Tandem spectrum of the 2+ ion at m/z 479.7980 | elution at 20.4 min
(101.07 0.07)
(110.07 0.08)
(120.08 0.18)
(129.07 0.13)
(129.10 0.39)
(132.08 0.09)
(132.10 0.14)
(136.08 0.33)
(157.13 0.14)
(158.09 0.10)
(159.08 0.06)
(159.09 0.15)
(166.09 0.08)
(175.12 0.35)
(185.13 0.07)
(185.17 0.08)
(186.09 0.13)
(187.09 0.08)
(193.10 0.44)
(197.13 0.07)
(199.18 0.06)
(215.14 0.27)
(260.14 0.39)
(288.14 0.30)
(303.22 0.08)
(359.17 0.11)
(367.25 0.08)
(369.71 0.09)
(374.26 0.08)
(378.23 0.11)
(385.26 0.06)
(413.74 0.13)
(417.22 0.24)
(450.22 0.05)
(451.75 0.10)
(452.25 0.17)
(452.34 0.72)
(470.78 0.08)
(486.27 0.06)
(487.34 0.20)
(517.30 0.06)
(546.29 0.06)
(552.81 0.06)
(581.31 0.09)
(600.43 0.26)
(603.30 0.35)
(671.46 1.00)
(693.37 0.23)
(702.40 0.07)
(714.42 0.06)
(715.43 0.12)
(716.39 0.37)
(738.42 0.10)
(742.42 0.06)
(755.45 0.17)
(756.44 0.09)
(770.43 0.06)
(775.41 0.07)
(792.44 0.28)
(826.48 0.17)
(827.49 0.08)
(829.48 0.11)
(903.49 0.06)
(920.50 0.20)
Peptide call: TWAILAKR - 99%
Modified residues: none; Molecular formula: C45H75N13O10; Calculated monoisotopic mass: 957.5760 Da; Precursor mass error: +5.7 ppm; Explained intensity: 28%; Bonds covered: 6 of 7; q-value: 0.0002; From protein: Cyclic dehypoxanthine futalosine synthase (mqnC, A0A8S0VXA0); Taxon: Acididesulfobacillus acetoxydans; Observed mass: 957.581 Da
Assigned peaks: 158.09 = y1-NH3, 159.09 = W immonium, 175.12 = y1, 260.14 = a2, 288.14 = b2, 303.22 = y2, 359.17 = b3, 374.26 = y3, 487.34 = y4, 600.43 = y5, 671.46 = y6

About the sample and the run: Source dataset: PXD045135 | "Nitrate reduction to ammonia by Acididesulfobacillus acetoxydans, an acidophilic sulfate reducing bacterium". Species sampled: Acididesulfobacillus acetoxydans. Sample details: strain: DSM 29876; material: cells; medium: anoxic basal medium with glycerol and yeast extract; time: mid-exponential phase; treatment: sulfate as electron acceptor (20 mM sulfate). Digestion protease: trypsin. Run on Orbitrap Exploris 480, fragmented with HCD.